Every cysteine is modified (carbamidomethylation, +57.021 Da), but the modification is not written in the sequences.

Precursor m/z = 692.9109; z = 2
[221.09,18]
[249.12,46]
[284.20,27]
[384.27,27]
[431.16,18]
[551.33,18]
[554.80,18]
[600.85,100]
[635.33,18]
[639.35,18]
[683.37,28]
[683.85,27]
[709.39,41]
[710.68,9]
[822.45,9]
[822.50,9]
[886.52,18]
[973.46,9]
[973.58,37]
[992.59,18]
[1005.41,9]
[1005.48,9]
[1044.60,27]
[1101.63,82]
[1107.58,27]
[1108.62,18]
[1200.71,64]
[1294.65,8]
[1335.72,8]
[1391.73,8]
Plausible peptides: {"AIVGASLDLIKER": "very likely"}
Calculated monoisotopic mass: 1383.8086 Da
Precursor error: -1.0 ppm
Bond coverage: 5 of 12
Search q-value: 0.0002
Measured neutral mass: 1383.807 Da
Order not shown by the fragments: A1-I2, L7-R13
Matched peaks:
m/z 284.20: b3
m/z 600.85: y11²⁺
m/z 709.39: b8-H2O
m/z 886.52: y7
m/z 973.58: y8
m/z 1044.60: y9
m/z 1101.63: y10
m/z 1200.71: y11

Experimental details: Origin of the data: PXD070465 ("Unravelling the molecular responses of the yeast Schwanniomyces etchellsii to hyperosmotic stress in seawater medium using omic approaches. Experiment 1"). Recorded for this sample: organism: Schwanniomyces etchellsii; strain: CECT 11406; material: yeast cells. Proteins were proteolysed with trypsin. The mass spectrometer used for acquisition was TripleTOF 6600+.